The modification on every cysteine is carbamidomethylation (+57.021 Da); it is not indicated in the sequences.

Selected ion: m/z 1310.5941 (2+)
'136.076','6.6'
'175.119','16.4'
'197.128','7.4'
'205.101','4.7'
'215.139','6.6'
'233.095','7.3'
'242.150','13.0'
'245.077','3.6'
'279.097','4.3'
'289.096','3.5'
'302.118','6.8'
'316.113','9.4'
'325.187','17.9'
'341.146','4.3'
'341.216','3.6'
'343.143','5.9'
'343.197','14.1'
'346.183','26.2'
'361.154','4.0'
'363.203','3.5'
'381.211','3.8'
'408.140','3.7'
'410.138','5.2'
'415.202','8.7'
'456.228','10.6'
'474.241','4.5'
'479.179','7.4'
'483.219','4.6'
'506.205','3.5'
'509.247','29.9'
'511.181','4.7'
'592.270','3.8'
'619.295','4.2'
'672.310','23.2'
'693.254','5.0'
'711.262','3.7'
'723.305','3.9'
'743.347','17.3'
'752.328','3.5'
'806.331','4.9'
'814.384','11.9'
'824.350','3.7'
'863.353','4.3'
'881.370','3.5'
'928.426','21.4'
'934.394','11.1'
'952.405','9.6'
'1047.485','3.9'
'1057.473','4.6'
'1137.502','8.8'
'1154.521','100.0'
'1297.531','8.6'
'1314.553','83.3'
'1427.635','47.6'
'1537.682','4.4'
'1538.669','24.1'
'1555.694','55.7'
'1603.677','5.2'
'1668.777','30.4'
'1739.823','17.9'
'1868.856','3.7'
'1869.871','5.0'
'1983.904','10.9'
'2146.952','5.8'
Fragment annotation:
mz,ion
136.076,imm Y
175.119,y1
197.128,internal-LT-H2O
205.101,internal-TM-CO
215.139,internal-LT
233.095,internal-TM
242.150,b3
245.077,internal-DE
279.097,internal-YD
316.113,internal-DEA
325.187,b4-H2O
341.146,internal-PEN
343.197,b4
346.183,y3
408.140,internal-YDE
410.138,internal-MYD
456.228,b5-H2O
474.241,b5
479.179,internal-YDEA
483.219,internal-PENAA
509.247,y4
619.295,b6-H2O
672.310,y5
743.347,y6
752.328,b7
814.384,y7
863.353,b8-H2O
881.370,b8
928.426,y8
934.394,b9-H2O
952.405,b9
1047.485,b10-H2O
1057.473,y9
1137.502,y10-NH3
1154.521,y10
1297.531,y11-NH3
1314.553,y11
1427.635,y12
1537.682,y13-H2O
1538.669,y13-NH3
1555.694,y13
1668.777,y14
1739.823,y15
1868.856,y16
1869.871,y16 isotope
2146.952,y18
Ranking:
- GALTMYDEAIQLCPENAAYYGNR, high
Modified residues: only the fixed ones; Molecular formula: C113H170N30O38S2; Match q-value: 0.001; Protein's organism: Spodoptera frugiperda; Order taken from the database: G1-L3, Y6-D7, G21-N22

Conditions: The study's record names Spodoptera frugiperda and Trichoplusia ni. Recorded for this sample: strain: Sf21; material: cells; extract: tryptic peptides, high pH reversed-phase prefractionated; method: MaxQuant Andromeda peak list, HCD FTMS. Digested with trypsin. Peaks come from MaxQuant's processed lists, in which most multiply charged fragments are given as 1+.